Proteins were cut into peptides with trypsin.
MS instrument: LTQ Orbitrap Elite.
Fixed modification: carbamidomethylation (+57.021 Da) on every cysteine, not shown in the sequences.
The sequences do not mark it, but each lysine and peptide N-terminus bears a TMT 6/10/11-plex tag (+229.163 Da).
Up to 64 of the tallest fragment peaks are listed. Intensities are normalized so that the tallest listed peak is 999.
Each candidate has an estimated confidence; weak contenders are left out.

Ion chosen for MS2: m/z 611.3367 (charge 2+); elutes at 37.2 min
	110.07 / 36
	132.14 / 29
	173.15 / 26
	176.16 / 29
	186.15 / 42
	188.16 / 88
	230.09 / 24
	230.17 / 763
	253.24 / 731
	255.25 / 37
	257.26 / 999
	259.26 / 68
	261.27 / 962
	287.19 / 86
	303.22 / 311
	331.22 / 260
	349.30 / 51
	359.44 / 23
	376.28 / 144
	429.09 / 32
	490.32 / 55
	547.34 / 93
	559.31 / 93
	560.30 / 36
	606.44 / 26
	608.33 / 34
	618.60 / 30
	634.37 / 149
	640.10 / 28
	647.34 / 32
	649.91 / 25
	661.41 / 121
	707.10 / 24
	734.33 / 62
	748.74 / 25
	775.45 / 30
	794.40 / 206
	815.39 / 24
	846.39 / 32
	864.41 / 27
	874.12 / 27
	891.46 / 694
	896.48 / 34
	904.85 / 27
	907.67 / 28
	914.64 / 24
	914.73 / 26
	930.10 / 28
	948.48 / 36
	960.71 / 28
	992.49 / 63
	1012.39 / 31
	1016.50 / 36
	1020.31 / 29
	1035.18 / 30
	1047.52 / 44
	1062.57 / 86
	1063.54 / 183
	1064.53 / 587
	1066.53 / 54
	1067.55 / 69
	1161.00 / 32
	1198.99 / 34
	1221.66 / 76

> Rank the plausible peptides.
TPCSGNK (prob. 99%)

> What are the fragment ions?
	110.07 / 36 [?]
	132.14 / 29 [?]
	173.15 / 26 [?]
	176.16 / 29 [?]
	186.15 / 42 [?]
	188.16 / 88 [?]
	230.09 / 24 [?]
	230.17 / 763 [tag ion]
	253.24 / 731 [?]
	255.25 / 37 [?]
	257.26 / 999 [?]
	259.26 / 68 [?]
	261.27 / 962 [?]
	287.19 / 86 [?]
	303.22 / 311 [a1]
	331.22 / 260 [b1]
	349.30 / 51 [?]
	359.44 / 23 [?]
	376.28 / 144 [y1]
	429.09 / 32 [?]
	490.32 / 55 [y2]
	547.34 / 93 [y3]
	559.31 / 93 [?]
	560.30 / 36 [a3]
	606.44 / 26 [?]
	608.33 / 34 [?]
	618.60 / 30 [?]
	634.37 / 149 [y4]
	640.10 / 28 [?]
	647.34 / 32 [?]
	649.91 / 25 [?]
	661.41 / 121 [?]
	707.10 / 24 [?]
	734.33 / 62 [?]
	748.74 / 25 [?]
	775.45 / 30 [?]
	794.40 / 206 [y5]
	815.39 / 24 [?]
	846.39 / 32 [b6]
	864.41 / 27 [?]
	874.12 / 27 [?]
	891.46 / 694 [y6]
	896.48 / 34 [?]
	904.85 / 27 [?]
	907.67 / 28 [?]
	914.64 / 24 [?]
	914.73 / 26 [?]
	930.10 / 28 [?]
	948.48 / 36 [?]
	960.71 / 28 [?]
	992.49 / 63 [?]
	1012.39 / 31 [?]
	1016.50 / 36 [?]
	1020.31 / 29 [?]
	1035.18 / 30 [?]
	1047.52 / 44 [?]
	1062.57 / 86 [?]
	1063.54 / 183 [?]
	1064.53 / 587 [?]
	1066.53 / 54 [?]
	1067.55 / 69 [?]
	1161.00 / 32 [?]
	1198.99 / 34 [?]
	1221.66 / 76 [precursor]